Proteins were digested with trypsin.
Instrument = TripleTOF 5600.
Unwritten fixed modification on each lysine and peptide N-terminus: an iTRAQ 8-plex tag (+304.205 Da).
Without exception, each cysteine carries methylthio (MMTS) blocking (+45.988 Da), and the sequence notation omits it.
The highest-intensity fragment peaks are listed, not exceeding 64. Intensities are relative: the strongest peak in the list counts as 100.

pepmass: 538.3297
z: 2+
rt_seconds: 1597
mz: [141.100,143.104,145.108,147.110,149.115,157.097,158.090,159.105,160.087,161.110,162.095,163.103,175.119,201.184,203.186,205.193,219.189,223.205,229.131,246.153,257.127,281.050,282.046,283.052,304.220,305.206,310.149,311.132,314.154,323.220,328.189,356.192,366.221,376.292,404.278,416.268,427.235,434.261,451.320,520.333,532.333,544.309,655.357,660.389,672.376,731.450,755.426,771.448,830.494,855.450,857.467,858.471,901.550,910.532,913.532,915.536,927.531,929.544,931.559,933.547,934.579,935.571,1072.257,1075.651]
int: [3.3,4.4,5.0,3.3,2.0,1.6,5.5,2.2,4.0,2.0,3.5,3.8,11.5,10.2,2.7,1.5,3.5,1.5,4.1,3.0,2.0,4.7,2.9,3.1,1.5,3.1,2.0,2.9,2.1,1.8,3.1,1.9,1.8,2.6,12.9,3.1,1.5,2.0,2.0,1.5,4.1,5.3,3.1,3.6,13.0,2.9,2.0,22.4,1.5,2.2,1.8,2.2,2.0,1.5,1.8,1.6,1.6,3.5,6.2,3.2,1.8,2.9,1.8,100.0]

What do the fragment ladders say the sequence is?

Precursor record: m/z 538.3297 | charge 2+ | neutral mass 1074.645 Da.

Starting from water plus a proton (19.018), the y series reads from the C-terminus:
y1 175.119: +156.101 = R
y2 246.153: +71.034 = A
y4 416.268: +170.115 = possibly A + V, or G + L/I
y5 544.309: +128.041 = Q
y6 672.376: +128.067 = Q
Last y -> MH+ (whole peptide): 403.28 = V with the terminal +304.21

b ladder, read from the N-terminal end, beginning with a proton (1.007):
b1 404.278: +403.271 = V with the terminal +304.21
b2 532.333: +128.055 = Q
b3 660.389: +128.056 = Q
b5 830.494: +170.105 = possibly A + V, or G + L/I
b6 901.550: +71.056 = A
Final b -> MH+ less water: 156.09 = R

These singly charged ions give only part of the sequence: VQQ{170.105}AR.

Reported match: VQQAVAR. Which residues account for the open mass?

170.105: AV, 170.106 by calculation
The peptide's calculated mass is 1074.645 Da.

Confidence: firm, 99%
Assignments: y1-NH3 at 158.090, y1 at 175.119, y2-NH3 at 229.131, y2 at 246.153, y3-NH3 at 328.189, a1 at 376.292, b1 at 404.278, y4 at 416.268, b2 at 532.333, y5 at 544.309, y6-NH3 at 655.357, b3 at 660.389, y6 at 672.376, b4 at 731.450, b5 at 830.494, b6 at 901.550, p at 1075.651